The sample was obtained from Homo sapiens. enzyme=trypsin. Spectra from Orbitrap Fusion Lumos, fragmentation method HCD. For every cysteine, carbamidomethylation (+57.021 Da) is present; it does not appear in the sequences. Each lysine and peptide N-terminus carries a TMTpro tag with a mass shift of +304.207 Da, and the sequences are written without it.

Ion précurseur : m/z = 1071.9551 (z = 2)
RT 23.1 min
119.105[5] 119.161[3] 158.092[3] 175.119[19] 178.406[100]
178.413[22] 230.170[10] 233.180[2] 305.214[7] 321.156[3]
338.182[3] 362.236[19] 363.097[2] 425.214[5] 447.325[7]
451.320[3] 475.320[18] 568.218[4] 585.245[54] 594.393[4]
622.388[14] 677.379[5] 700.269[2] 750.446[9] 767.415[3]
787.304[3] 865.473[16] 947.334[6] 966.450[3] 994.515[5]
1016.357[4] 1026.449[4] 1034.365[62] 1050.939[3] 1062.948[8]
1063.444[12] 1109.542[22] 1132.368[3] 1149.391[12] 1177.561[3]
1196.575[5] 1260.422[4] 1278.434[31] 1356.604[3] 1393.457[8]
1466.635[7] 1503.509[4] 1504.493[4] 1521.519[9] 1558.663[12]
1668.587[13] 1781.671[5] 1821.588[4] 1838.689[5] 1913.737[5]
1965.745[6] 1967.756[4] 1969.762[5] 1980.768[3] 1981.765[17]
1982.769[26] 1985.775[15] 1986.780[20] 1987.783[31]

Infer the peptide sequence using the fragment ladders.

The precursor's neutral mass is 2141.896 Da, given m/z 1071.9551 and charge 2+.

Start at 19.018 (water plus a proton) and follow the y series from the C-terminus:
y1 175.119: +156.101 = R
y2 338.182: +163.063 = Y
y3 425.214: +87.032 = S
y4 585.245: +160.031 = C(+57.02)
y5 700.269: +115.024 = D
y6 787.304: +87.035 = S
y7 947.334: +160.030 = C(+57.02)
y8 1034.365: +87.031 = S
y9 1149.391: +115.026 = D
y10 1278.434: +129.043 = E
y11 1393.457: +115.023 = D
y12 1521.519: +128.062 = Q
y13 1668.587: +147.068 = F
y14 1781.671: +113.084 = L/I
Subtract the last y ion from the whole peptide (MH+): 361.23 = G with the terminal +304.21

b series, read from the N-terminus, starting from a proton (1.007):
b1 362.236: +361.229 = G with the terminal +304.21
b2 475.320: +113.084 = L/I
b3 622.388: +147.068 = F
b4 750.446: +128.058 = Q
b5 865.473: +115.027 = D
b6 994.515: +129.042 = E
b7 1109.542: +115.027 = D
b8 1196.575: +87.033 = S
b9 1356.604: +160.029 = C(+57.02)
b11 1558.663: +202.059 = a gap that fits A + M, or D + S (order open)

The match is GLFQDEDSCSDCSYR (calculated mass 2141.895 Da). These steps cannot tell L from I.

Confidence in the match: almost certain
Explained peaks:
mz,ion
175.119,y1
338.182,y2
425.214,y3
585.245,y4
700.269,y5
787.304,y6
947.334,y7
1034.365,y8
1149.391,y9
1278.434,y10
1393.457,y11
1521.519,y12
1668.587,y13
1781.671,y14
362.236,b1
475.320,b2
622.388,b3
750.446,b4
865.473,b5
994.515,b6
1109.542,b7
1196.575,b8
1356.604,b9
1558.663,b11
158.092,y1-NH3
321.156,y2-NH3
568.218,y4-NH3
1016.357,y8-H2O
1132.368,y9-NH3
1260.422,y10-H2O
1503.509,y12-H2O
1504.493,y12-NH3
447.325,a2
594.393,a3
1062.948,p-H2O²⁺
1063.444,p-NH3²⁺
363.097,internal-DSC
305.214,intact tag